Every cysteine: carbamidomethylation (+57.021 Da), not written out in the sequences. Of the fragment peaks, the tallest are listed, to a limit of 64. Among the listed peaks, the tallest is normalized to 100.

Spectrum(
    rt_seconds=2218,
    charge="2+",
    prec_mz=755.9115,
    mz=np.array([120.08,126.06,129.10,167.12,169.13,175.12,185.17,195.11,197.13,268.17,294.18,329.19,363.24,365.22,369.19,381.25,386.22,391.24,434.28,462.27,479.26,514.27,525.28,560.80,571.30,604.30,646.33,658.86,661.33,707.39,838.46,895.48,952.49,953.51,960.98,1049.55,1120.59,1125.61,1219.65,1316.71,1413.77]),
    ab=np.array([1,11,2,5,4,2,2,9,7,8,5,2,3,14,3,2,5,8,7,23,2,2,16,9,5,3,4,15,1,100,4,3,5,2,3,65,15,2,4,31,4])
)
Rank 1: PPPVAPGGPGLGGAPGGR [0.99]
PTMs: none; Chemical formula: C67H107N21O19; Monoisotopic mass: 1509.8052 Da; Mass error: +2.1 ppm; Backbone bonds with an ion: 12 of 17; Precursor neutral mass: 1509.808 Da
Peak annotations:
167.12: a2
169.13: PV-CO internal
175.12: y1
195.11: b2
197.13: PV internal
268.17: PVA internal
294.18: PPV internal
363.24: a4
365.22: PPVA internal
369.19: y4-NH3
386.22: y4
391.24: b4
434.28: a5
462.27: b5
479.26: PVAPGG internal
514.27: y6
525.28: y13(2+)
560.80: y14(2+)
571.30: y7
658.86: y16(2+)
707.39: y17(2+)
838.46: y10
895.48: y11
952.49: y12
1049.55: y13
1120.59: y14
1125.61: b14
1219.65: y15
1316.71: y16
1413.77: y17

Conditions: Derived from Homo sapiens. Fragmented by HCD.